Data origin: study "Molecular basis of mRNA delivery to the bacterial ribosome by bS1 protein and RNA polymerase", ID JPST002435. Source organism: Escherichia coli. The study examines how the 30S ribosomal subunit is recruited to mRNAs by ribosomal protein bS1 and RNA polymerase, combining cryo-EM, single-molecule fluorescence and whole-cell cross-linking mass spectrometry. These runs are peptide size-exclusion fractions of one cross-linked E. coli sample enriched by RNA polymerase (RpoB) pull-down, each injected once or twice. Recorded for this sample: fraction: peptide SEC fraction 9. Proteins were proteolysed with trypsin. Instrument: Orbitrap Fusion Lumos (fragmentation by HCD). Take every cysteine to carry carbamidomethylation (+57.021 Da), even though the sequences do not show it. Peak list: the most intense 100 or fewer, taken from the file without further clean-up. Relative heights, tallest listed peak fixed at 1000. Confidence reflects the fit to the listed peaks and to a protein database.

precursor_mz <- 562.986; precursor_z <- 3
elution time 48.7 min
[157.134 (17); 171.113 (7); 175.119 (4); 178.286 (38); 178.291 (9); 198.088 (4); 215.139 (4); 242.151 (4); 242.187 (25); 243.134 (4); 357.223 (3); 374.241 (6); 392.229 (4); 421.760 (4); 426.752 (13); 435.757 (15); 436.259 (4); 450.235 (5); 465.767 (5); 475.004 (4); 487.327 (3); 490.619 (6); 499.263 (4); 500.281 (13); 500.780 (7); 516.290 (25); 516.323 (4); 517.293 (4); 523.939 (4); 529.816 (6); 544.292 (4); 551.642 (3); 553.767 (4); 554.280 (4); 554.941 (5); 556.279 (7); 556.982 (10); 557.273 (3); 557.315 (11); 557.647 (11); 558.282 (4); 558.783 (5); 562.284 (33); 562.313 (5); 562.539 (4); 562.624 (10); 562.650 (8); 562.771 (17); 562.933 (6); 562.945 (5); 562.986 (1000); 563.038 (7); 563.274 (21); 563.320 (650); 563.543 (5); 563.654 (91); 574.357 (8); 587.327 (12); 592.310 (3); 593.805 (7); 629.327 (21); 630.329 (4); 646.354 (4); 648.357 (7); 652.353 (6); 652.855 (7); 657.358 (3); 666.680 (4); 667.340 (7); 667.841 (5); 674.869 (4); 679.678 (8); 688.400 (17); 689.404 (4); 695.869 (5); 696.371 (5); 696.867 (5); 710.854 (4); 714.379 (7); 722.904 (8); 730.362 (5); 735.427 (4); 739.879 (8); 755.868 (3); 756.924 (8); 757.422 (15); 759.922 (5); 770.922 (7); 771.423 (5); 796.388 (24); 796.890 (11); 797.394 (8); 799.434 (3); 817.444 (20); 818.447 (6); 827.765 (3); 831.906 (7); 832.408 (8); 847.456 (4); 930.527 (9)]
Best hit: TRELEKLENSLGGIK
Reliability: very high
Modifications: none | Monoisotopic mass: 1685.9312 Da | From protein: Small ribosomal subunit protein uS2 (rpsB, P0A7V2) | Residues: 138-152 | Protein's organism: Escherichia coli | Observed mass: 1685.936 Da
Peaks accounted for:
374.241,y4
487.327,y5 +L
574.357,y6 +S
688.400,y7 +N
817.444,y8 +E
930.527,y9 +L
465.767,y9^2
529.816,y10^2 +K
500.281,b4
629.327,b5 +E
757.422,b6 +K
435.757,b7^2 +L
657.358,b11^2
714.379,b13^2 +GG
770.922,b14^2 +I
242.187,y2-H2O
799.434,y8-H2O
426.752,b7-H2O^2
648.357,b11-H2O^2
556.982,prec-H2O^3
562.986,prec^3
436.259,b7^2+i
557.315,prec-H2O^3+i
557.647,prec-H2O^3+2i
563.320,prec^3+i
563.654,prec^3+2i
630.329,b5+i
689.404,y7+i
771.423,b14^2+i
818.447,y8+i